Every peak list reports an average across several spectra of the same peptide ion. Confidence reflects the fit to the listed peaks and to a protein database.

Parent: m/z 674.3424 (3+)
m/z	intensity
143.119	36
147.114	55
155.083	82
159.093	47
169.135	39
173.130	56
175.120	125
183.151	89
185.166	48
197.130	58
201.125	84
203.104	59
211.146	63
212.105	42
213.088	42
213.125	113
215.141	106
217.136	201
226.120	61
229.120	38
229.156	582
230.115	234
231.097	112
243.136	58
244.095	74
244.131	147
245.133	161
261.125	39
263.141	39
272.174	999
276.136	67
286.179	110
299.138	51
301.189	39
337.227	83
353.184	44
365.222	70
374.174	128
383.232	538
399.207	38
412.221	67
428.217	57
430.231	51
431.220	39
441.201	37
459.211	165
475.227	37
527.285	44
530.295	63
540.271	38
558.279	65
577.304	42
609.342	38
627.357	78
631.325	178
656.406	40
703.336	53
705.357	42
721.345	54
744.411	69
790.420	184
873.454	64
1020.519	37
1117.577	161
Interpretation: TQSIFQAQPFELPFDPR (99%)
Modifications: none
Formula: C94H137N23O27
Share of listed intensity explained: 35%
Bond coverage: 11 of 16
Assigned peaks: y1 175.120, y2 272.174, y5 631.325, y6 744.411, y7 873.454, y8 1020.519, y9 1117.577, b2 230.115, b4 430.231, b5 577.304, b6 705.357, b2-H2O 212.105, b2-NH3 213.088, b3-H2O 299.138, b4-H2O 412.221, internal PFE 374.174, internal FQAQ 475.227

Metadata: Sample from Escherichia coli. Fragmentation method: HCD.